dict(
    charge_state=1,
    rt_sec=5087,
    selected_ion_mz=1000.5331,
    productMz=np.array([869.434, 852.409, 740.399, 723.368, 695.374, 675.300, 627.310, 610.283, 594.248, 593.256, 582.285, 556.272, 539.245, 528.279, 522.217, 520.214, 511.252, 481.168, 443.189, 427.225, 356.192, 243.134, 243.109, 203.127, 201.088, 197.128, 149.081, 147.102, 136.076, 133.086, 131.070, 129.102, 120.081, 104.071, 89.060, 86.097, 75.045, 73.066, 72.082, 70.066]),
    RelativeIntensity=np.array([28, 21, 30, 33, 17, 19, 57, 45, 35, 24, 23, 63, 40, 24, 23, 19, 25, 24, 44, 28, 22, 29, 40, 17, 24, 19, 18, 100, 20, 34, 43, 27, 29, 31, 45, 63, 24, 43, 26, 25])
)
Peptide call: AENQLALEL
Confidence: 99%
Mods: none; Formula: C43H73N11O16; Theoretical neutral mass: 999.5237 Da; Bonds covered: 6 of 8; Protein: Rho GTPase-activating protein 17 (ARHGAP17, Q68EM7); Location: 100-108; Observed mass: 999.526 Da
Marked peaks: imm L/I at 86.10, b2 at 201.09, y2-H2O at 243.13, internal NQL at 356.19, b4 at 443.19, a5 at 528.28, b5-NH3 at 539.25, b5 at 556.27, b6-NH3 at 610.28, b6 at 627.31, b7-NH3 at 723.37, b7 at 740.40, b8-NH3 at 852.41, b8 at 869.43

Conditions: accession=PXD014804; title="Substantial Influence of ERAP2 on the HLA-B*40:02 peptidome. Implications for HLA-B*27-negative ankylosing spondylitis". Organism(s): Homo sapiens. No digest: the peptides were measured without adding a protease. The fragmentation method was HCD, and the measurements were made on Q Exactive.